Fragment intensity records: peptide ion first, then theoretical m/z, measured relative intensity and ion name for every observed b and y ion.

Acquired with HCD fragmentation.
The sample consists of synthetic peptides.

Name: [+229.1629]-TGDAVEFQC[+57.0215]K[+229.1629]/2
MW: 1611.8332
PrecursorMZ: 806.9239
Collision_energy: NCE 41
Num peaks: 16
331.218 15 b1
376.276 53 y1
388.239 8 b2
503.266 100 b3
536.306 20 y2
574.303 37 b4
664.365 8 y3
673.372 20 b5
802.414 22 b6
811.433 9 y4
940.476 5 y5
949.483 5 b7
1039.544 2 y6
1077.541 2 b8
1110.582 3 y7
1282.630 1 y9

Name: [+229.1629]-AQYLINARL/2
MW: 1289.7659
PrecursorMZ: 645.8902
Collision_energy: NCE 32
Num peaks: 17
132.102 4 y1
288.203 6 y2
301.207 57 b1
359.240 32 y3
429.266 40 b2
431.761 4 y7^2
473.283 11 y4
580.343 100 b8^2
586.367 20 y5
592.329 55 b3
699.451 21 y6
705.413 96 b4
818.497 60 b5
862.515 34 y7
932.540 26 b6
990.573 43 y8
1003.577 16 b7

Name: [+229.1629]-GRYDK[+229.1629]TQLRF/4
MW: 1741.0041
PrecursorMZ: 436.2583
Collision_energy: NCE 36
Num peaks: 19
166.086 23 y1
222.150 32 b2^2
287.192 11 b1
322.187 11 y2
360.219 11 b5^3
361.195 100 b4^2
393.901 15 b6^3
435.271 21 y3
436.587 49 b7^3
474.282 36 b8^3
511.321 48 y6^2
563.330 36 y4
568.835 17 y7^2
590.348 13 b6^2
650.367 12 y8^2
654.377 11 b7^2
664.378 35 y5
710.919 4 b8^2
721.383 14 b4

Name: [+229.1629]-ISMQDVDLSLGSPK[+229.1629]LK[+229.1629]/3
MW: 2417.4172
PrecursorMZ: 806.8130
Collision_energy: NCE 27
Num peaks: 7
343.254 25 b1
472.339 50 y4^2
544.366 25 y6^2
700.966 100 y9^2
804.412 25 b5
808.013 25 y11^2
1018.508 25 b7

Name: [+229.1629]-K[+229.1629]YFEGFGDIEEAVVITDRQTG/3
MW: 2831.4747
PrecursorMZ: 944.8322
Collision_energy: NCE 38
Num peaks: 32
294.218 4 b1^2
375.749 5 b2^2
449.284 7 b3^2
461.247 22 y4
513.805 16 b4^2
542.316 13 b5^2
576.274 3 y5
587.428 6 b1
615.850 8 b6^2
644.361 6 b7^2
677.321 10 y6
701.874 100 b8^2
750.491 3 b2
758.416 14 b9^2
773.391 1 y14^2
790.405 16 y7
822.937 22 b10^2
887.459 17 b11^2
889.474 19 y8
897.560 3 b3
922.977 9 b12^2
972.511 2 b13^2
988.542 10 y9
1026.602 4 b4
1059.579 10 y10
1083.624 3 b5
1188.622 8 y11
1230.692 1 b6
1287.714 1 b7
1317.664 7 y12
1402.741 5 b8
1430.749 3 y13

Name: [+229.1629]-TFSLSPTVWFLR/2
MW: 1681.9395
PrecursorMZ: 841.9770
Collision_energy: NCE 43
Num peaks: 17
175.119 100 y1
288.203 16 y2
331.218 65 b1
435.271 14 y3
478.286 35 b2
565.318 75 b3
621.351 15 y4
678.402 59 b4
720.419 9 y5
765.434 94 b5
918.520 31 y7
963.535 42 b7
1005.552 18 y8
1062.603 15 b8
1118.636 11 y9
1205.668 20 y10
1352.736 17 y11